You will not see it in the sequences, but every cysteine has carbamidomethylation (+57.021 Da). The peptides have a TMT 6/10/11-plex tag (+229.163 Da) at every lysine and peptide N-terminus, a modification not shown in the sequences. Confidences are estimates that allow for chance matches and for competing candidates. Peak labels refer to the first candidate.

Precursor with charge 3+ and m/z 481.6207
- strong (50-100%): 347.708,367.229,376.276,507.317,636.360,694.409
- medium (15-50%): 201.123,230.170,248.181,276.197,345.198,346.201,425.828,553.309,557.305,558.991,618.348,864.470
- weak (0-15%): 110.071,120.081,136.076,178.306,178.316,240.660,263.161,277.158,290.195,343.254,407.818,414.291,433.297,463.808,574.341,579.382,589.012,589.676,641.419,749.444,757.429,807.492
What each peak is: 376.276 is y1 +K, 507.317 is y2 +M, 636.360 is y3 +E, 749.444 is y4 +L, 864.470 is y5 +D, 367.229 is b1 +H, 240.660 is b2^2 +L, 579.382 is b3 +V, 290.195 is b3^2, 694.409 is b4 +D, 347.708 is b4^2, 807.492 is b5 +L, 618.348 is y3-H2O, 110.071 is imm. H, 230.170 is whole tag
Best candidate: HLVDLEMK, 0.99
Mods: only the fixed ones
Formula: C59[13C]8H113N13[15N]2O17S
Error: +2.4 ppm
Observed mass: 1441.840 Da
Order not fixed by the main ion series: none

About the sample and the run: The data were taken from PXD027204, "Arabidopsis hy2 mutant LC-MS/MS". Sample: Arabidopsis thaliana. Recorded for this sample: strain: Col-4; material: seedlings; genotype: wild type; medium: half-strength Murashige and Skoog, 1% sucrose, agar; fraction: 5. Cleaved with trypsin. Acquisition: HCD on Orbitrap Fusion Lumos.